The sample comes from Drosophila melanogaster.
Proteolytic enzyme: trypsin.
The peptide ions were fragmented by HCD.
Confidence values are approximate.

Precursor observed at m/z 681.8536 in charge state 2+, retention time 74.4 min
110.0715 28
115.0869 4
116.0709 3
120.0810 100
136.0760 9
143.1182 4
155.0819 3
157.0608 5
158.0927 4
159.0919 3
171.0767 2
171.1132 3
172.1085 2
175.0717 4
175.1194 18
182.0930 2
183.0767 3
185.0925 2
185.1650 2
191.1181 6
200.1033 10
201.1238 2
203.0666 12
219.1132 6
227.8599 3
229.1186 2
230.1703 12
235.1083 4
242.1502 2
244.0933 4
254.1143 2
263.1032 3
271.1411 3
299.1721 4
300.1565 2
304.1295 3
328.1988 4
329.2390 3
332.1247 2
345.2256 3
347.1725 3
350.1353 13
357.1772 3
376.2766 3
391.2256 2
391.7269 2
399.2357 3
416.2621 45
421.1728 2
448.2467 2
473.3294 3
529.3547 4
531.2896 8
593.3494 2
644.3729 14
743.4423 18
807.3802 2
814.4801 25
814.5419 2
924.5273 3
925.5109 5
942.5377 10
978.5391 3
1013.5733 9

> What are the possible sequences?
SDFAQAVIDAGLR
Confidence in the match: 99%

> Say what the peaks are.
immonium F = 120.0810, internal AV-CO = 143.1182, y1-NH3 = 158.0927, internal AV = 171.1132, internal AQ-CO = 172.1085, a2 = 175.0717, y1 = 175.1194, internal FA-CO = 191.1181, internal AQ = 200.1033, internal ID-CO = 201.1238, b2 = 203.0666, internal FA = 219.1132, internal ID = 229.1186, internal DF-CO = 235.1083, internal AGL = 242.1502, internal DAG = 244.0933, internal DF = 263.1032, internal AQA = 271.1411, internal QAV = 299.1721, internal IDA = 300.1565, y3-NH3 = 328.1988, b3-H2O = 332.1247, y3 = 345.2256, internal FAQ = 347.1725, b3 = 350.1353, internal IDAG = 357.1772, y4-NH3 = 399.2357, y4 = 416.2621, b4 = 421.1728, y5 = 531.2896, y6 = 644.3729, y7 = 743.4423, y8 = 814.4801, y9-H2O = 924.5273, y9-NH3 = 925.5109, y9 = 942.5377, y10 = 1013.5733

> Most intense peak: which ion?
m/z 120.0810 is due to immonium F, that is, the immonium ion of phenylalanine.